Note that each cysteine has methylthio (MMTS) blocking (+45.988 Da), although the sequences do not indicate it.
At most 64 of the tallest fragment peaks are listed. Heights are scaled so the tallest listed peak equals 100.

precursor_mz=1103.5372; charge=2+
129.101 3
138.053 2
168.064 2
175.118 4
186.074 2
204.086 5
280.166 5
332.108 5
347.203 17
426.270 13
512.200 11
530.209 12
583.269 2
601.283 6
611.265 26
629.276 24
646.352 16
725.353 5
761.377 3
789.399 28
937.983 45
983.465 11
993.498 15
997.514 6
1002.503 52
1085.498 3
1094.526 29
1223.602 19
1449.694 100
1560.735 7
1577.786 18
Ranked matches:
1. SDEPTVKPEPEHVDIADTAR, high
Precursor mass error: +2.2 ppm
Bond coverage: 10 of 19
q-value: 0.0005
From protein: RIIa domain-containing protein (HPBE_LOCUS1863, A0A183F6S0)
Location: 358-377
Precursor neutral mass: 2205.060 Da
Fragment assignments: y13 (1449.694), y18^2 (1002.503), y17^2 (937.983), prec-18^2 (1094.526), y14^2 (789.399), b6-18 (611.265), b6 (629.276), y11 (1223.602), y14 (1577.786), y3 (347.203), y6 (646.352), y18-18^2 (993.498), int. PTVK (426.270), b5 (530.209), b5-18 (512.200), b9 (983.465), a6 (601.283), b3 (332.108), y13^2 (725.353), y1 (175.118), y7 (761.377)

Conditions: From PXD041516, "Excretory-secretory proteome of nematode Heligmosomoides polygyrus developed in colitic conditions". The sample was prepared from Heligmosomoides polygyrus bakeri. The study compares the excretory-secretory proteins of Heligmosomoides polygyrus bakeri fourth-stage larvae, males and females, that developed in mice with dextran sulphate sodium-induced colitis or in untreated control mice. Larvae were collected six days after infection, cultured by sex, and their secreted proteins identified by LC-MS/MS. Experimental condition: material: excretory-secretory products; time: L4 stage (6 days post infection). Peptides were produced with trypsin as the protease. Spectrometer: LTQ Orbitrap Elite.